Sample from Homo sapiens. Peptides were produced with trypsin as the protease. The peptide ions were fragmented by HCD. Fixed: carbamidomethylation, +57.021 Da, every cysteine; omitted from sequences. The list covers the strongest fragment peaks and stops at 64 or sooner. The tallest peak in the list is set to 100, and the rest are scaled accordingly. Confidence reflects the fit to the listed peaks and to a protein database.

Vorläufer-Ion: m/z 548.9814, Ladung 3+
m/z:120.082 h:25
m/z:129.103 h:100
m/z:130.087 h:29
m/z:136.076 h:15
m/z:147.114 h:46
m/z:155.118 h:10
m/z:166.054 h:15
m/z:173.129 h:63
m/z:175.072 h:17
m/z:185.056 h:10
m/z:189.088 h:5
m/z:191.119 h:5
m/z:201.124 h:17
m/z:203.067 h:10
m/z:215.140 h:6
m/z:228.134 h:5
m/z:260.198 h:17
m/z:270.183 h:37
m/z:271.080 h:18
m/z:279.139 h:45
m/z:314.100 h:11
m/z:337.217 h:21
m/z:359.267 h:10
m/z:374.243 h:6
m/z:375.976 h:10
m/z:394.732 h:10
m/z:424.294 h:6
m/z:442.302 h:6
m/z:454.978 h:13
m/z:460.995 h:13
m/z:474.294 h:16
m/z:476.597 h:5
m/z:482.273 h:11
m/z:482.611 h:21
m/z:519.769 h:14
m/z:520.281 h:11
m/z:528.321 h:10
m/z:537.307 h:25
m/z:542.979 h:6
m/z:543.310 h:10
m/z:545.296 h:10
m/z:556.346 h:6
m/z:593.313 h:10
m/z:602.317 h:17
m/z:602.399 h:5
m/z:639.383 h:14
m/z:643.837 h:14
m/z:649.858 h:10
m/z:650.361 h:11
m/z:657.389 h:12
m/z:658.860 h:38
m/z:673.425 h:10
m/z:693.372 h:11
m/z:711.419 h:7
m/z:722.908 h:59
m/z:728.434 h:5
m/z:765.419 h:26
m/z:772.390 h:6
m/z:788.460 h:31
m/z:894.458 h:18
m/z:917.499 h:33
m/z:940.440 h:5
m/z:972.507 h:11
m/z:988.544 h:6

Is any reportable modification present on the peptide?
No reportable modification.

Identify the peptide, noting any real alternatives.
#1 SLKLNTAEDAKDVIK, secure

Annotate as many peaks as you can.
{"129.103": "y1-18", "173.129": "a2", "722.908": "y13^2+", "147.114": "y1", "658.860": "y12^2+", "917.499": "y8", "788.460": "y7", "130.087": "y1-17", "337.217": "y6^2+", "201.124": "b2", "260.198": "y2", "602.317": "y11^2+", "474.294": "y4", "643.837": "b12^2+", "639.383": "b6-18", "693.372": "b13^2+", "650.361": "y12-18^2+ iso1", "972.507": "b9", "482.273": "y13^3+", "649.858": "y12-18^2+", "359.267": "y3", "673.425": "y6", "543.310": "precursor-17^3+", "545.296": "y10^2+", "593.313": "y11-18^2+", "394.732": "y7^2+", "556.346": "b5", "424.294": "b4-18", "542.979": "precursor-18^3+", "988.544": "y9", "442.302": "b4", "228.134": "int(LN)", "728.434": "b7"}